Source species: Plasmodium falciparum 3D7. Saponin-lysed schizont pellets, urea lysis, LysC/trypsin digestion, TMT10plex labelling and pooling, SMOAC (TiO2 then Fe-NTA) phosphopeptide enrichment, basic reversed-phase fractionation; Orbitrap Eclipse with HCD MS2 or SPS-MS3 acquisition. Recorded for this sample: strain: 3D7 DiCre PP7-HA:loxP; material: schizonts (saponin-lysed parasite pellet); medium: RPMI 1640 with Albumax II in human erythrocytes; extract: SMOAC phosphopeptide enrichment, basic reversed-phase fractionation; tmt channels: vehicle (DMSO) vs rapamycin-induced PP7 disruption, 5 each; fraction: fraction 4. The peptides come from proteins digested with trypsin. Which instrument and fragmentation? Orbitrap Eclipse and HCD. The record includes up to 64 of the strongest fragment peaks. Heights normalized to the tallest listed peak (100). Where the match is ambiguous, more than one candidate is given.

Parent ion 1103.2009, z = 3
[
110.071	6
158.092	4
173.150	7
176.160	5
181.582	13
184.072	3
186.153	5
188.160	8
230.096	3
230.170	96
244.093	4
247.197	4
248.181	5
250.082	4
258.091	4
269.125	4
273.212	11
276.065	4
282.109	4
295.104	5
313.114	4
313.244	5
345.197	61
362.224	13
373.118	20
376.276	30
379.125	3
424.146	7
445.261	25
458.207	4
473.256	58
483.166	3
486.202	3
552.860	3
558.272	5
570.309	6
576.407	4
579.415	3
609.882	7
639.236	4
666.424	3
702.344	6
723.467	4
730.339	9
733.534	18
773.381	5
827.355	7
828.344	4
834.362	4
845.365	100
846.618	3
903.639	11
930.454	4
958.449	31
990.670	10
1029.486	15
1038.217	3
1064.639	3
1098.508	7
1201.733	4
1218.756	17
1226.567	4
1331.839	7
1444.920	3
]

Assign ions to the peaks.
230.096: int(PC(+57.02)-CO)
230.170: intact tag
244.093: int(NE)
258.091: int(PC(+57.02))
276.065: int(C(+57.02)D)
345.197: b1
373.118: int(PC(+57.02)D)
376.276: y1
445.261: a2
473.256: b2
486.202: int(PC(+57.02)DI)
552.860: y6++
570.309: b3
609.882: y7++
666.424: y8++
702.344: a4
730.339: b4
733.534: y2
827.355: b5-H2O
828.344: b5-NH3
845.365: b5
846.618: y3
903.639: y4
930.454: a6
958.449: b6
990.670: y5
1029.486: b7
1098.508: b8-H3PO4
1201.733: y7-NH3
1218.756: y7
1226.567: b9-H3PO4
1331.839: y8
1444.920: y9

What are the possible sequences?
(+229.16)-DQPC(+57.02)DIAS(+79.97)QES(+79.97)NELINNSGIK(+229.16)K(+229.16)
Match confidence: very strong, 99%

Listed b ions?
b1, b2, b3, b4, b5, b6 and b7.

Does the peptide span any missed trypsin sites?
Number missed: 1, directly after K21.

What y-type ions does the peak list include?
y1, y2, y3, y4, y5, y6, y7, y8 and y9.

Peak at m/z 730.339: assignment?
m/z 730.339, ion b4, the first 4 residues (DQPC), charge 1+.